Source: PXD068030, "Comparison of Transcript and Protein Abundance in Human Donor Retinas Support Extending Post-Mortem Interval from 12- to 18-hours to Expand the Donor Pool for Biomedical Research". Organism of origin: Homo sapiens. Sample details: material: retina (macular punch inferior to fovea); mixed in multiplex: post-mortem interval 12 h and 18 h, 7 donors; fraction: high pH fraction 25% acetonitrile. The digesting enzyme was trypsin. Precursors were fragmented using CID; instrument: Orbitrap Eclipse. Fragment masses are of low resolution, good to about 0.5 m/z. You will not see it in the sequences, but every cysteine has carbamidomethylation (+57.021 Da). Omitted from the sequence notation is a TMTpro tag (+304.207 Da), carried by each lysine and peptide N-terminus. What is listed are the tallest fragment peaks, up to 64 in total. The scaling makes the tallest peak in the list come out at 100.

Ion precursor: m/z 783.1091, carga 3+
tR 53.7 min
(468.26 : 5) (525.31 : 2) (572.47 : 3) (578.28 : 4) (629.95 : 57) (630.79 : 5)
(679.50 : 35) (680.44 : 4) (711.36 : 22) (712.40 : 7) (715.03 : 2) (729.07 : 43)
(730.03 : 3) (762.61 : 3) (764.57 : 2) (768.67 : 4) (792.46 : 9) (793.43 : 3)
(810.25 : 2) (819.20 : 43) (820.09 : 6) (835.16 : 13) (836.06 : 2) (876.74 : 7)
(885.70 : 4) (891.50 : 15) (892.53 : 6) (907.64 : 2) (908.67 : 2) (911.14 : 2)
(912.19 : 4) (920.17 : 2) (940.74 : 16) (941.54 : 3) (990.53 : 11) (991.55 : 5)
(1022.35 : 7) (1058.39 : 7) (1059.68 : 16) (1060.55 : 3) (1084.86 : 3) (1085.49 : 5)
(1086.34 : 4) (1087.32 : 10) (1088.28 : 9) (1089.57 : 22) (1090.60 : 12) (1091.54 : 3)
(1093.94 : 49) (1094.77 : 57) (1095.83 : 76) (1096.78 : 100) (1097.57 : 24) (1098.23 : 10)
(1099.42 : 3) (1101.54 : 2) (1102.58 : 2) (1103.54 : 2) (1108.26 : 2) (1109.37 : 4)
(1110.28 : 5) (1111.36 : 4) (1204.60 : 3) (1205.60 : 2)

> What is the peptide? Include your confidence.
YGADKDVVVLTSSQTR, probability 0.99

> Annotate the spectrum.
468.26 b1; 525.31 b2; 629.95 b6++; 679.50 b7++ or y6; 711.36 b4; 712.40 b4 iso1; 729.07 b8++; 792.46 y7; 793.43 y7 iso1; 819.20 y12++; 835.16 b10++; 885.70 b11++; 891.50 y8; 892.53 y8 iso1; 912.19 y14++; 940.74 y15++; 990.53 y9; 991.55 y9 iso1; 1087.32 b15++; 1089.57 y10; 1090.60 y10 iso1; 1204.60 y11; 1205.60 y11 iso1

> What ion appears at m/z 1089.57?
The annotation at m/z 1089.57 is y10, which stands for the last 10 residues (VVVLTSSQTR), charge 1+.

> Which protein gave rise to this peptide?
Retinol-binding protein 3 (RBP3, P10745), residues 221 to 236.

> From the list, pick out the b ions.
b1, b2, b4, b6, b8, b10, b11 and b15.